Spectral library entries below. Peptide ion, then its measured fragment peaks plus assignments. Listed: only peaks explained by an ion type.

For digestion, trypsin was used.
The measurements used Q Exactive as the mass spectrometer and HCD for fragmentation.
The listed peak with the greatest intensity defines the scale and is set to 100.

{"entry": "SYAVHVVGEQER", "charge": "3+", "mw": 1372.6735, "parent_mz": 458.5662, "mz": [110.071, 112.087, 136.076, 143.118, 158.092, 171.113, 175.119, 209.140, 223.107, 237.135, 251.102, 308.171, 336.203, 407.239, 432.218, 477.243, 562.290, 618.283, 717.352, 816.421, 953.481], "intensity": [42, 4, 46, 8, 8, 5, 37, 17, 100, 22, 9, 30, 5, 10, 8, 22, 5, 29, 58, 36, 6], "ion": ["imm. H", "imm. R-NH3", "imm. Y", "internal-AV-CO", "y1-NH3", "internal-AV", "y1", "internal-VH-CO", "a2", "internal-VH", "b2", "internal-AVH", "internal-VHV", "internal-AVHV", "y3", "y8^2", "y10^2", "y5", "y6", "y7", "y8"]}
How sure: high

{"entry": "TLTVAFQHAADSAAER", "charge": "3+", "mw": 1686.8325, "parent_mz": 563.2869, "mz": [110.071, 120.081, 143.118, 159.076, 171.112, 173.128, 175.119, 183.113, 187.071, 187.144, 191.118, 197.128, 201.123, 209.103, 215.138, 219.112, 272.160, 276.133, 298.176, 316.185, 347.171, 375.200, 395.168, 413.194, 446.236, 464.216, 484.228, 519.239, 519.735, 528.249, 533.267, 601.780, 628.791, 637.298, 648.292, 686.834, 719.330, 737.357, 790.367, 927.425, 1038.460, 1055.481, 1202.550], "intensity": [14, 9, 6, 3, 3, 17, 11, 2, 3, 100, 4, 2, 14, 4, 24, 4, 13, 3, 8, 4, 3, 2, 2, 2, 2, 17, 3, 5, 9, 2, 21, 5, 2, 13, 7, 4, 24, 9, 33, 26, 3, 6, 4], "ion": ["imm. H", "imm. F", "internal-VA-CO", "internal-SA", "internal-VA", "internal-TV-CO", "y1", "internal-TV-H2O", "internal-AD", "a2", "internal-AF-CO", "b2-H2O", "internal-TV", "internal-HA", "b2", "internal-AF", "internal-TVA", "internal-FQ", "b3-H2O", "b3", "internal-AFQ", "y3", "internal-HAAD", "internal-FQH", "y4", "y9^2", "internal-AFQH", "y10-H2O^2", "y10-NH3^2", "y10^2", "y5", "y11^2", "y12-NH3^2", "y12^2", "y6", "y13^2", "y7", "y14^2", "y8", "y9", "y10-NH3", "y10", "y11"]}
How sure: high

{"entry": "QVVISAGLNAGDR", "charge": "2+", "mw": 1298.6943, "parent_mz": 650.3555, "mz": [129.066, 143.118, 158.092, 159.077, 171.112, 175.119, 183.113, 200.139, 201.123, 210.123, 211.107, 216.099, 228.134, 242.149, 309.192, 310.175, 327.203, 422.275, 532.246, 684.336, 702.349, 773.393, 842.404, 860.419, 973.504, 1072.573], "intensity": [5, 8, 5, 4, 16, 44, 36, 67, 9, 31, 7, 4, 51, 14, 35, 12, 29, 7, 13, 8, 37, 33, 6, 100, 71, 72], "ion": ["internal-AG", "internal-GL-CO", "y1-NH3", "internal-SA", "internal-GL", "y1", "internal-IS-H2O", "a2", "internal-IS", "b2-H2O", "b2-NH3", "internal-SAG", "b2", "internal-AGL", "b3-H2O", "b3-NH3", "b3", "b4-H2O", "y5", "y7-H2O", "y7", "y8", "y9-H2O", "y9", "y10", "y11"]}
How sure: high

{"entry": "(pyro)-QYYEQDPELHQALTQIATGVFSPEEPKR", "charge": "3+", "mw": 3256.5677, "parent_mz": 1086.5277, "mz": [110.071, 120.081, 136.075, 175.119, 212.103, 227.102, 230.113, 240.097, 244.092, 258.108, 293.112, 325.186, 343.197, 355.123, 373.134, 378.205, 400.266, 410.169, 421.721, 438.164, 495.256, 529.309, 536.196, 567.206, 605.303, 623.824, 659.346, 676.341, 695.260, 743.316, 755.403, 810.289, 841.376, 842.435, 850.387, 970.953, 989.502, 1088.570, 1145.593, 1224.651, 1246.640, 1317.679, 1414.582, 1430.765, 1485.624, 1598.710, 1681.754, 1827.823], "intensity": [7, 10, 84, 24, 10, 7, 27, 14, 9, 10, 44, 7, 15, 13, 14, 21, 40, 14, 11, 42, 9, 21, 10, 30, 9, 9, 8, 11, 9, 26, 69, 21, 8, 63, 12, 12, 100, 21, 60, 17, 63, 58, 7, 15, 23, 17, 7, 8], "ion": ["imm. H", "imm. F", "imm. Y", "y1", "internal-TQ-H2O", "internal-PE", "internal-TQ", "internal-EQ-H2O", "internal-QD", "internal-EQ", "internal-YE", "internal-LTQ-H2O", "internal-LTQ", "internal-EQD-H2O", "internal-EQD", "y6^2", "y3", "a3", "y7^2", "b3", "y8^2", "y4", "internal-YEQD", "b4", "internal-PELHQ", "y11^2", "y12^2", "internal-PELHQA", "b5", "b12^2", "y6", "b6", "b14-H2O^2", "y7", "b14^2", "b16^2", "y8", "y9", "y10", "y22^2", "y11", "y12", "b11", "y13", "b12", "b13", "b14-H2O", "b15"]}
How sure: high

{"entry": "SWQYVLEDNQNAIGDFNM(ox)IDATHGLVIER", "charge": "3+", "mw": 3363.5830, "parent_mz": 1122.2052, "mz": [159.092, 175.119, 246.123, 263.139, 264.134, 274.118, 292.128, 304.161, 315.145, 384.165, 391.196, 402.176, 417.245, 428.187, 516.313, 537.245, 547.231, 565.239, 629.396, 646.296, 664.306, 686.420, 777.392, 816.410, 823.478, 870.434, 902.436, 924.527, 958.974, 994.491, 995.561, 1051.524, 1107.034, 1110.589, 1172.565, 1223.674, 1286.102, 1294.618, 1319.143, 1351.151, 1351.648, 1370.695, 1484.745, 1567.828, 1631.816, 1739.862, 1803.878], "intensity": [15, 39, 64, 10, 21, 92, 31, 21, 19, 8, 26, 100, 36, 8, 24, 9, 12, 70, 8, 17, 26, 58, 9, 11, 41, 12, 31, 27, 13, 8, 48, 11, 8, 43, 9, 19, 9, 8, 13, 11, 23, 7, 7, 10, 10, 17, 21], "ion": ["imm. W", "y1", "a2", "internal-YV", "internal-QY-CO", "b2", "internal-QY", "y2", "internal-WQ", "b3-H2O", "internal-QYV", "b3", "y3", "internal-NQNA", "y4", "a4", "b4-H2O", "b4", "y5", "b5-H2O", "b5", "y6", "b6", "y14^2", "y7", "y16-CH4SO^2", "y16^2", "y8", "y17^2", "y18^2", "y9", "y19^2", "y20-NH3^2", "y10", "y21^2", "y11", "y23-NH3^2", "y23^2", "y24-CH4SO^2", "y24^2", "y24^2 iso1", "y12", "y13", "y14-CH4SO", "y14", "y16-CH4SO", "y16"]}
How sure: high